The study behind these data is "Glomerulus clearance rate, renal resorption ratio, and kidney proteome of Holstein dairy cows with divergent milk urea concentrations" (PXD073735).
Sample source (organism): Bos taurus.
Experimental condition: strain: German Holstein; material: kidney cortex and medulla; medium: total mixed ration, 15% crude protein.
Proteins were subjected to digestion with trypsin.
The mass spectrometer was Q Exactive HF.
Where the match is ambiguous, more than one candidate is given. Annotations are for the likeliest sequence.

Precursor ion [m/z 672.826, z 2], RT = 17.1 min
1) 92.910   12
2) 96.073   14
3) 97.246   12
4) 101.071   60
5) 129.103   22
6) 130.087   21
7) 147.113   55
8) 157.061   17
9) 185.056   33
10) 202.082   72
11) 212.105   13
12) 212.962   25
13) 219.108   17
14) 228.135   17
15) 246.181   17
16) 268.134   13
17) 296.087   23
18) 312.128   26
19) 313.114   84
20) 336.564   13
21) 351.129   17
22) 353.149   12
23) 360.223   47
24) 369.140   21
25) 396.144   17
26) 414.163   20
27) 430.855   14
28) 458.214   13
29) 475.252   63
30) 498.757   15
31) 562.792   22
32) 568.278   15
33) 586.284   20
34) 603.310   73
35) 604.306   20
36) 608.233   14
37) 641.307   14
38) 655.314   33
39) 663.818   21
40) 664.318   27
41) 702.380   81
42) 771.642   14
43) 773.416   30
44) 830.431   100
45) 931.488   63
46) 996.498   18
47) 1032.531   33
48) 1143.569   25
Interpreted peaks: Q immonium 101.071, y1-H2O 129.103, y1-NH3 130.087, y1 147.113, b2-NH3 185.056, b2 202.082, internal VQ 228.135, y2 246.181, b3-NH3 296.087, b3 313.114, y3 360.223, b4 414.163, y4 475.252, y5-NH3 586.284, y5 603.310, precursor-H2O²⁺ 663.818, precursor-H2O²⁺ iso1 664.318, y6 702.380, y7 773.416, y8 830.431, y9 931.488, y10 1032.531, y11 1143.569
Proposed peptide: SNQ(-17.03)TTGAVQDNVK, 80%; alternatively SN(-17.03)QTTGAVQDNVK, 5%
The doubt is over which residue is modified.
Protein match: Aquaporin-1 (AQP1, P47865)
Taxon: Bos taurus
Measured neutral mass: 1343.637 Da